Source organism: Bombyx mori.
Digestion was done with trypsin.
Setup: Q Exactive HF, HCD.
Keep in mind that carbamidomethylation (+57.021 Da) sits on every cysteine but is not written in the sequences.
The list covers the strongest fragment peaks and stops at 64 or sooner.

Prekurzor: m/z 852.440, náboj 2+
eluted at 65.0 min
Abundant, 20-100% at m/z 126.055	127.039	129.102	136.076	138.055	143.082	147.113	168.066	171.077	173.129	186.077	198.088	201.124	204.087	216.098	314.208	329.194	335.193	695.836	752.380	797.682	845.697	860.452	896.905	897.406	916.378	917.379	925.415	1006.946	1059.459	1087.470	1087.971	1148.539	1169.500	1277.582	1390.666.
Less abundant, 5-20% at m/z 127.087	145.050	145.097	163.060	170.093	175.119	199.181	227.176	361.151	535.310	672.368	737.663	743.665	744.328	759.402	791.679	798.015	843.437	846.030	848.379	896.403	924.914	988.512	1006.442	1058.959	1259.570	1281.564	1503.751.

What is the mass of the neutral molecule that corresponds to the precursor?
1702.865 Da, calculated as (m/z − 1.00728) × 2.

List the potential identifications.
1. TVILECQTSHTVSTK: 99%

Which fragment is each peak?
y1-18 (129.102); y1 (147.113); a2 (173.129); b2 (201.124); b3 (314.208); y3 (335.193); y5 (535.310); y6 (672.368); y12^2+ (695.836); y13^2+ (752.380); y7 (759.402); prec-18^2+ (843.437); y8 (860.452); y9 (988.512); y10 (1148.539); y11-18 (1259.570); y11 (1277.582); y12 (1390.666); y13 (1503.751)

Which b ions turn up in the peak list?
b2 and b3.

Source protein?
Hemolin (Bmtitin2, Q8T101), residues 2171 to 2185.